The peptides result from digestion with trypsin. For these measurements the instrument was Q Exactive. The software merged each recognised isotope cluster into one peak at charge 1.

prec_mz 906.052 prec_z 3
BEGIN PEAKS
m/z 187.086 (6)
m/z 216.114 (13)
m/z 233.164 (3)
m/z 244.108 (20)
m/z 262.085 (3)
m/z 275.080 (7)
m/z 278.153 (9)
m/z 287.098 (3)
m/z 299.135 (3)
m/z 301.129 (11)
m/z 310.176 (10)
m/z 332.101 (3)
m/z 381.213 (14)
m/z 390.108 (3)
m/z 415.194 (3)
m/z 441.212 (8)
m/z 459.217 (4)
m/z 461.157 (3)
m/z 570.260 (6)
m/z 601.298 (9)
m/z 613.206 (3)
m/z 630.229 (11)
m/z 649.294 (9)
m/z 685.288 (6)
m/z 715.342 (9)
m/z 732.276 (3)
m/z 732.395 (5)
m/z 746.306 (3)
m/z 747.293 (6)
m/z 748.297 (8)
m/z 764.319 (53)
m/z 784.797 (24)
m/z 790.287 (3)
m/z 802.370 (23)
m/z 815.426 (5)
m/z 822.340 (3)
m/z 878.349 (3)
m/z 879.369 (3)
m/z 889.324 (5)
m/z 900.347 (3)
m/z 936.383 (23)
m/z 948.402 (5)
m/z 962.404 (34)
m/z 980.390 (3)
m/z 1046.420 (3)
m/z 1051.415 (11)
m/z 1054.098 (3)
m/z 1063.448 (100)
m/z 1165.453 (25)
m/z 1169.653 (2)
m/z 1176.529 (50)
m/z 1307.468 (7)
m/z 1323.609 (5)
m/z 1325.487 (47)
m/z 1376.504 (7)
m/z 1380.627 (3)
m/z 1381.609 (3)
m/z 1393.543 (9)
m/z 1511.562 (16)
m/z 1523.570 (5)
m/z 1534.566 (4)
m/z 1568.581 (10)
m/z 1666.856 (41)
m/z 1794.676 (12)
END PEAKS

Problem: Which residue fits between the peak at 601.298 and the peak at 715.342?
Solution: Taking the difference yields 114.044, in agreement with asparagine (N), residue mass 114.043.

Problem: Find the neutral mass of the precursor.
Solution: 2715.134 Da, i.e. (m/z − 1.00728) × 3.

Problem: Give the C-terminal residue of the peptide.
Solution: Lysine [K].

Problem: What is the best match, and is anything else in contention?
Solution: KNGDYADPSNC[+57.0215]NGFITC[+57.0215]SNGYAYK
Certainty: 99%

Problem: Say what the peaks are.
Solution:
TC[+57.0215] internal 262.085
NC[+57.0215] internal 275.080
NGD internal 287.098
PSN internal 299.135
y2 310.176
C[+57.0215]NG internal 332.101
y3 381.213
b4 415.194
y5 601.298
PSNC[+57.0215]NG internal 630.229
b6 649.294
y6 715.342
b7-H2O 746.306
b7-NH3 747.293
b7 764.319
y7 802.370
b9 948.402
y8 962.404
y9-NH3 1046.420
y9 1063.448
y10 1176.529
y11 1323.609
b13-NH3 1376.504
y12 1380.627
b13 1393.543
b14-NH3 1523.570

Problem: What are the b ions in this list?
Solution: b4, b6, b7, b9 and b13.

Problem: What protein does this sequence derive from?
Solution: Chitin-binding type-2 domain-containing protein (NEMVEDRAFT_v1g180912, A7RQV4), residues 324 to 347.

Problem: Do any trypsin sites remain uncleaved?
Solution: 1, after K1.

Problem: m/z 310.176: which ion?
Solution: The peak at m/z 310.176 is y2: the last 2 residues (YK), charge 1+.